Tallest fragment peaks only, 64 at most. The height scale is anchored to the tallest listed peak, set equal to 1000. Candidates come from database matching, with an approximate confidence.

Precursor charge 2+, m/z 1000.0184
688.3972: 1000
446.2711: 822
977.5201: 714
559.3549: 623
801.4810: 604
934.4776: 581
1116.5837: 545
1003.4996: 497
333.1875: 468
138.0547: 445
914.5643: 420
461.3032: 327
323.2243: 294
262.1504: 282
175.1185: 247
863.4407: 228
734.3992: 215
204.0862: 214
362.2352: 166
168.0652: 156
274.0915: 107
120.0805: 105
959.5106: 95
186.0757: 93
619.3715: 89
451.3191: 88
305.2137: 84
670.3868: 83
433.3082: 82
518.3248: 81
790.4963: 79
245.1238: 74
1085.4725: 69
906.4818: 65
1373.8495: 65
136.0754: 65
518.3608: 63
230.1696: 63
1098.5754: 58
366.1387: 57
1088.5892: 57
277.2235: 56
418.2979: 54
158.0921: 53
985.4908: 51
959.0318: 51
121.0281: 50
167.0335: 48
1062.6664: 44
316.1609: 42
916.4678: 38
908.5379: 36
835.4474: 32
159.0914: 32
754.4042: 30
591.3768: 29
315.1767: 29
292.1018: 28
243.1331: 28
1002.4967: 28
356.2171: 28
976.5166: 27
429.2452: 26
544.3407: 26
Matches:
1. (tmtpro)-GVGTDEAC(triox)LIEILASR: 0.90
Elemental formula: C77[13C]7H144N20[15N]2O31S | Theoretical neutral mass: 1998.0264 Da | Mass error: -2.1 ppm | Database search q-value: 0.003 | Protein: Annexin A11 (ANXA11, P50995) | Residues: 287-302 | Protein's organism: Homo sapiens | Neutral mass: 1998.022 Da | Residues the ladder does not order: none
Peak identities:
158.0921,y(1)-NH3
175.1185,y(1)
243.1331,internal IE
245.1238,y(2)-NH3
262.1504,y(2)
305.2137,intact tag
315.1767,y(3)-H2O
316.1609,y(3)-NH3
333.1875,y(3)
356.2171,internal LIE
362.2352,b(1)
429.2452,y(4)-NH3
433.3082,a(2)
446.2711,y(4)
461.3032,b(2)
518.3248,b(3)
559.3549,y(5)
591.3768,a(4)
619.3715,b(4)
670.3868,y(6)-H2O
688.3972,y(6)
734.3992,b(5)
801.4810,y(7)
835.4474,a(6)
863.4407,b(6)
906.4818,a(7)
914.5643,y(8)
916.4678,b(7)-H2O
934.4776,b(7)
1085.4725,b(8)

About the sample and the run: Source species: Homo sapiens. Digestion: trypsin. The instrument was Orbitrap Exploris 480, and the fragmentation method was HCD.